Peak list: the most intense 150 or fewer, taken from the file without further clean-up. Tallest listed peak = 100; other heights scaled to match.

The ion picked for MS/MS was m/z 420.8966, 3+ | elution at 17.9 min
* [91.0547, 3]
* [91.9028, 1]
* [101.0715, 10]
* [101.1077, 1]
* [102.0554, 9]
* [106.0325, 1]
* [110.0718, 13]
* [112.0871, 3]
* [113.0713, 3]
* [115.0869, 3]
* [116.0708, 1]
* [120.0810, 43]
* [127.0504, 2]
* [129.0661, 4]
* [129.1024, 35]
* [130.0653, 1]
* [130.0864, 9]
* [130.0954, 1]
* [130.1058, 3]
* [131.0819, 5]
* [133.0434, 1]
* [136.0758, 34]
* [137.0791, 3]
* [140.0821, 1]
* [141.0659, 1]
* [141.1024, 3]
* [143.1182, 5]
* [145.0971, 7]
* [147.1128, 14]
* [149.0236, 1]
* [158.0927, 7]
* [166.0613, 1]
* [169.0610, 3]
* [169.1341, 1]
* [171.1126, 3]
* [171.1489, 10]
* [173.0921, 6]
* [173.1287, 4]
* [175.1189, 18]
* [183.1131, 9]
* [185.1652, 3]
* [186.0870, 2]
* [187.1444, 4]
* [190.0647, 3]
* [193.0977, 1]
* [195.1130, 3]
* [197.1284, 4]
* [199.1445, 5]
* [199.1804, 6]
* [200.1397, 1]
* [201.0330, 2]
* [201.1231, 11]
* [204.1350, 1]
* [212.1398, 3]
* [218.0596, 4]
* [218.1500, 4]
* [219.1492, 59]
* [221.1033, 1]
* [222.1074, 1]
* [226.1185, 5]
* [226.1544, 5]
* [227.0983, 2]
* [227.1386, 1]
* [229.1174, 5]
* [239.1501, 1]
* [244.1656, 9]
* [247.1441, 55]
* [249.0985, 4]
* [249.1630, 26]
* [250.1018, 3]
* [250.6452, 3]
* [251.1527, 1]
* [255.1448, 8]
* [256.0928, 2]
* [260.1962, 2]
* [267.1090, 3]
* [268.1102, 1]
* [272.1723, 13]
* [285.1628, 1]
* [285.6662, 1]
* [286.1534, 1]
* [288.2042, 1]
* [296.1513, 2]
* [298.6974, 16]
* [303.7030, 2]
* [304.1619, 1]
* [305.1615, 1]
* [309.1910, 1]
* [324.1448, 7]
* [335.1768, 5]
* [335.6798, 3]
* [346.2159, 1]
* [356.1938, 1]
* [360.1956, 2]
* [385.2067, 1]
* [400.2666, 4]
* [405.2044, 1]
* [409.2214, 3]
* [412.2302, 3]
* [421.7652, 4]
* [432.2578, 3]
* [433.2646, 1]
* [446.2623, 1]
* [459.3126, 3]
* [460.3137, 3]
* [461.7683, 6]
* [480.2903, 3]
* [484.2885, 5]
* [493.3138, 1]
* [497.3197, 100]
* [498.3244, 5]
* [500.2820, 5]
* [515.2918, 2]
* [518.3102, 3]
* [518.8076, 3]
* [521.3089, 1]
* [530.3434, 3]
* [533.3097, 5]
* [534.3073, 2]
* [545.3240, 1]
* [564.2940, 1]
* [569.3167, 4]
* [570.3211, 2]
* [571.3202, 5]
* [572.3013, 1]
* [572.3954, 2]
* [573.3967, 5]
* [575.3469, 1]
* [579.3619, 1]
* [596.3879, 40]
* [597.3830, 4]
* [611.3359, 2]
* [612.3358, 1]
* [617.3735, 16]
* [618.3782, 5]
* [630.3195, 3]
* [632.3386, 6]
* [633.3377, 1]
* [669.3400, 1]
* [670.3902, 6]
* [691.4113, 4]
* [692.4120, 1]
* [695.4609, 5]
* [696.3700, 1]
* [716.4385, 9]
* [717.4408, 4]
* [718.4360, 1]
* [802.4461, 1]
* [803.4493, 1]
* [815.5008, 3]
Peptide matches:
1) GC(+57.02)EVVVSGK(+57.02)LR, tentative, 40%
2) anything else, tentative, 60%
Assignments:
  175.1189 y1
  617.3735 y5
  102.0554 imm E
  716.4385 y6
  158.0927 y1-NH3
  618.3782 y5 isotope
  218.0596 b2
  717.4408 y6 isotope
  815.5008 y7
  530.3434 y4
  112.0871 imm R-NH3
  190.0647 a2
  309.1910 y5 2+
  288.2042 y2
  133.0434 imm C(cam)

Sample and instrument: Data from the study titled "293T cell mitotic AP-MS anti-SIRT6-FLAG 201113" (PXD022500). Sample organism: Homo sapiens. Experimental condition: strain: HEK293T; material: cells; treatment: paclitaxel (mitotic arrest); time: mitosis; medium: DMEM with 10% fetal bovine serum; extract: anti-FLAG immunoprecipitation, in-gel digest. The peptides result from digestion with trypsin. Acquisition: HCD on Q Exactive HF.